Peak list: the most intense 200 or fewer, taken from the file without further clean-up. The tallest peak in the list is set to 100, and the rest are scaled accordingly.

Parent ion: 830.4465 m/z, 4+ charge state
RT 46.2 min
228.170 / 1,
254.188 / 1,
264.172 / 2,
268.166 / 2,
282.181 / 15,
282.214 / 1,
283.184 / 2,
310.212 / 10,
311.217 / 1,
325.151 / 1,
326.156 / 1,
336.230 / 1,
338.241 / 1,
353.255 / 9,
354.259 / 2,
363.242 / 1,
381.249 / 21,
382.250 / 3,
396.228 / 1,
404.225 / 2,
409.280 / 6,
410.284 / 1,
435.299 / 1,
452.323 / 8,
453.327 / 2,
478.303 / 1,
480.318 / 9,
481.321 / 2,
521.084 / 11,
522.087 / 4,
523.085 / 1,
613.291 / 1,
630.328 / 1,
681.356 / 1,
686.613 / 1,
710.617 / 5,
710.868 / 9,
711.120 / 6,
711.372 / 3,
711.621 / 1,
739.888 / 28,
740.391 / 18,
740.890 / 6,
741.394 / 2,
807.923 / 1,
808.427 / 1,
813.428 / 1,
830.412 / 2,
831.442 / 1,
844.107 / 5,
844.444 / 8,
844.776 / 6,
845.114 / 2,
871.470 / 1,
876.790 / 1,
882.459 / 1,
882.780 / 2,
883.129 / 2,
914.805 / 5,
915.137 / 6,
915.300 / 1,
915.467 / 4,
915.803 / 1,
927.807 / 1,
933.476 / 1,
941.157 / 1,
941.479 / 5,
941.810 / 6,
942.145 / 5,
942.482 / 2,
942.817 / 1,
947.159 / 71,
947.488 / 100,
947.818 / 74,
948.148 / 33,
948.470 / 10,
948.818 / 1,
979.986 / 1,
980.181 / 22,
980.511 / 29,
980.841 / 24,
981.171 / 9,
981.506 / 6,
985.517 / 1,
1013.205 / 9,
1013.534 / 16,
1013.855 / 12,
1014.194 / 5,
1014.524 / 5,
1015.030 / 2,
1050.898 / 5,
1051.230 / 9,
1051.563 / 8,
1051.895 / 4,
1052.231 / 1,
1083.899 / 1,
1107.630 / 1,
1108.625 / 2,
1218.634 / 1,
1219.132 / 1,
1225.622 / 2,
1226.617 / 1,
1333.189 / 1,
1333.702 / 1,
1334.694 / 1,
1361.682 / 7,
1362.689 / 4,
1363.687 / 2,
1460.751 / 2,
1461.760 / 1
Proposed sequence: APLVVPPDYALRPPAPGEPRPQELQPESAAR (0.90)
PTMs: none
Molecular formula: C149H236N42O44
Calculated mass: 3317.7521 Da
Intensity explained: 81%
Backbone bonds with an ion: 12 of 30
Organism: Caulobacter vibrioides
Measured neutral mass: 3317.757 Da
Stretches of unproven order: A1-P2, Y9-E18, P19-R20, P21-E23, L24-Q25, P26-E27, S28-R31
Interpreted peaks: y26+++ iso1 = 947.488; y26+++ iso2 = 947.818; y26+++ = 947.159; y26+++ iso3 = 948.148; y27+++ iso1 = 980.511; y13++ = 739.888; y27+++ iso2 = 980.841; y27+++ = 980.181; b4 = 381.249; y13++ iso1 = 740.391; y28+++ iso1 = 1013.534; b3 = 282.181; PLV internal = 310.212; y27+++ iso3 = 981.171; a4 = 353.255; y28+++ = 1013.205; y29+++ iso1 = 1051.230; b5 = 480.318; y29+++ iso2 = 1051.563; y23+++ iso1 = 844.444; a5 = 452.323; y25+++ iso1 = 915.137; y23+++ iso2 = 844.776; y13++ iso2 = 740.890; PLVV internal = 409.280; y29+++ = 1050.898; y25+++ = 914.805; y23+++ = 844.107; y29+++ iso3 = 1051.895; y25+++ iso2 = 915.467; b4 iso1 = 382.250; y4 = 404.225; y23+++ iso3 = 845.114; b5 iso1 = 481.321; a5 iso1 = 453.327; y13-H2O = 1460.751; b3 iso1 = 283.184; y13++ iso3 = 741.394; b3-H2O = 264.172; a4 iso1 = 354.259; y11 = 1225.622; PLV internal iso1 = 311.217; y13-H2O iso1 = 1461.760; y24+++ = 882.459; y25+++ iso3 = 915.803; PLVV internal iso1 = 410.284; a3 = 254.188; y11 iso1 = 1226.617; y8 = 871.470; y6 = 630.328; b4-H2O = 363.242; y6-NH3 = 613.291

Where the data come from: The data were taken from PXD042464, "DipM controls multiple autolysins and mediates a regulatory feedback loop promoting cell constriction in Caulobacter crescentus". The sample under study is from Caulobacter vibrioides. Sample conditions: strain: NA1000 derivative; material: cells; extract: anti-FLAG co-immunoprecipitation after formaldehyde crosslinking. The digest was prepared with trypsin. Instrument: Q Exactive Plus, HCD.